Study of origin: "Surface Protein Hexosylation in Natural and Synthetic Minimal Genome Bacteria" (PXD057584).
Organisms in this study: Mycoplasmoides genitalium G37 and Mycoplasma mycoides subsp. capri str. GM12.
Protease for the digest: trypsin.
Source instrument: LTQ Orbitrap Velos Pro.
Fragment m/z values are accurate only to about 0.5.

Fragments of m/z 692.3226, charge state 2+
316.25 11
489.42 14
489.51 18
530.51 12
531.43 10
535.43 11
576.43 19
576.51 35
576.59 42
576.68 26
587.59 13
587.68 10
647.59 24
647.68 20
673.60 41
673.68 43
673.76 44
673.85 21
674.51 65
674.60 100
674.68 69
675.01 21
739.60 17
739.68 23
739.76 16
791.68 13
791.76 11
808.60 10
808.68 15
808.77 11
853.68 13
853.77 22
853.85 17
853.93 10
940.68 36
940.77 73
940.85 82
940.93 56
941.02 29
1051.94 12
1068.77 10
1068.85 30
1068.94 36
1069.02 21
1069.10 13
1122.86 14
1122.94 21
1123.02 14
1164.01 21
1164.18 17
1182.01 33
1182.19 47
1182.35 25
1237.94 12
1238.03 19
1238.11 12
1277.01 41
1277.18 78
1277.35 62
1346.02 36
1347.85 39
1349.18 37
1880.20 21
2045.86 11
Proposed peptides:
#1 SDIQSNYSQVDK: 90%
Monoisotopic mass: 1382.6314 Da
Precursor mass error: -0.5 ppm
Intensity explained: 20%
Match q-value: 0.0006
Protein: Prolipoprotein (TS59_0547, A0AAE2JTH7)
Peptide ends: one end was not made by the enzyme
Stretches of unproven order: S1-D2, Q9-V10
Annotation: b3+ 316.25; y4+ 489.51; y5+ 576.59; y6+ 739.68; b7-NH3+ 791.68; b7+ 808.68; y7+ 853.77; y8+ 940.85; y9-NH3+ 1051.94; y9+ 1068.94; b10+ 1122.94; y10-H2O+ 1164.01; y10+ 1182.01; b11+ 1238.03